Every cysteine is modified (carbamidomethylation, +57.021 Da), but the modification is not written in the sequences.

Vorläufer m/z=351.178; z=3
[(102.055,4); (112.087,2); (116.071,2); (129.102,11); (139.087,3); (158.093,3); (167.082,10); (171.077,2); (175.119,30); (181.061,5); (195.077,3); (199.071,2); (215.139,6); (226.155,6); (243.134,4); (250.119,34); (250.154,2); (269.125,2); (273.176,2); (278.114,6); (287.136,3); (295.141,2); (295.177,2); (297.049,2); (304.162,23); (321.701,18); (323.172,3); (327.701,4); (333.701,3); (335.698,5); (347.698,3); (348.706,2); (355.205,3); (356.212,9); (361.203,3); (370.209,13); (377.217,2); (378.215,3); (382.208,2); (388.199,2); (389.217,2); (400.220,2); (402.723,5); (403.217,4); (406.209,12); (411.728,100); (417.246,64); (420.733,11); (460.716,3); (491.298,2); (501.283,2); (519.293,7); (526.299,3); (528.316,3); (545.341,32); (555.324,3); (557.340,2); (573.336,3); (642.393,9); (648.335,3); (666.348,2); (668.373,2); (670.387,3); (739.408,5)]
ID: IES[+79.9663]PKLER
Assignment confidence: confident, 99%
Elemental formula: C42H75N12O17P; Backbone bonds with an ion: 6 of 7; Source protein: Heat shock protein 105 kDa (Hsph1, Q61699); Residues: 808-815; Protein's organism: Mus musculus; Observed mass: 1050.512 Da
Annotated peaks:
102.055  imm E
112.087  imm R-NH3
158.093  y1-NH3
175.119  y1
215.139  a2
226.155  internal PK
243.134  b2
273.176  y4^2
287.136  y2-NH3
297.049  internal ES[+79.9663]
304.162  y2
321.701  y5^2
356.212  y6-H3PO4^2
400.220  y3-NH3
417.246  y3
420.733  y7-H3PO4^2
460.716  y7-H2O^2
528.316  y4-NH3
545.341  y4
642.393  y5

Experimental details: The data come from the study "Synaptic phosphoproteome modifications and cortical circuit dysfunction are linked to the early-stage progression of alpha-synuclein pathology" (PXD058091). The sample derives from Mus musculus. Sample details: strain: C57; material: sensorimotor cortex homogenate; treatment: monomeric alpha-synuclein (control); time: 3 months post-injection; extract: phosphopeptide enrichment (PolyMAC). Digestion: trypsin. Instrument: Orbitrap Fusion Lumos (fragmentation by HCD).